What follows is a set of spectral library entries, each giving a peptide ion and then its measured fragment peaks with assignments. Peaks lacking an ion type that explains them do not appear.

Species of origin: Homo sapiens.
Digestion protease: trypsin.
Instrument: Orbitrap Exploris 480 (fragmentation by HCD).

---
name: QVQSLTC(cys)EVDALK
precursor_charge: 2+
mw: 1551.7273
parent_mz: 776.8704
mz_array: [129.102, 130.086, 147.113, 183.113, 198.088, 200.139, 201.124, 210.123, 211.108, 216.098, 228.134, 260.197, 331.233, 338.182, 339.166, 356.193, 425.214, 426.198, 446.261, 499.220, 538.297, 545.329, 555.761, 590.273, 640.330, 654.302, 674.374, 767.865, 896.384, 979.420, 997.432, 1110.517, 1197.548]
intensity_array: [0.082, 0.121, 0.124, 0.191, 0.063, 0.505, 0.049, 0.154, 0.067, 0.057, 0.297, 0.102, 0.146, 0.108, 0.226, 0.100, 0.063, 0.142, 0.110, 0.045, 0.069, 0.063, 0.046, 0.050, 0.041, 0.155, 0.060, 1.000, 0.388, 0.046, 0.805, 0.276, 0.611]
label: ["y1-H2O", "y1-NH3", "y1", "internal SL-H2O", "internal QS-H2O", "a2", "internal SL", "b2-H2O", "b2-NH3", "internal QS", "b2", "y2", "y3", "b3-H2O", "b3-NH3", "b3", "b4-H2O", "b4-NH3", "y4", "y8++", "b5-H2O", "y5", "y9++", "y10-H2O++", "b6-NH3", "y11-H2O++", "y6", "p-H2O++", "y7", "y8-H2O", "y8", "y9", "y10"]
Estimated probability: 90%

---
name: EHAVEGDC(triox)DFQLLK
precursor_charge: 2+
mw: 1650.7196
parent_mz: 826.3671
mz_array: [120.081, 129.102, 130.086, 147.113, 242.186, 249.098, 260.197, 267.109, 308.172, 320.135, 338.146, 373.281, 409.219, 419.204, 437.214, 484.313, 501.339, 548.246, 566.257, 648.408, 720.295, 738.304, 763.434, 914.430, 986.313, 1004.326, 1086.477, 1151.397, 1197.509]
intensity_array: [0.184, 0.256, 0.261, 0.676, 0.082, 0.299, 0.766, 0.502, 0.060, 0.330, 0.879, 1.000, 0.093, 0.383, 0.646, 0.123, 0.674, 0.231, 0.437, 0.652, 0.212, 0.122, 0.127, 0.099, 0.289, 0.175, 0.183, 0.058, 0.145]
label: ["imm F", "y1-H2O", "y1-NH3", "y1", "y2-H2O", "b2-H2O", "y2", "b2", "internal HAV", "b3-H2O", "b3", "y3", "a4", "b4-H2O", "b4", "y4-NH3", "y4", "b5-H2O", "b5", "y5", "b7-H2O", "b7", "y6", "y7", "b9-H2O", "b9", "y9", "b10", "y10-H2O"]
Estimated probability: 90%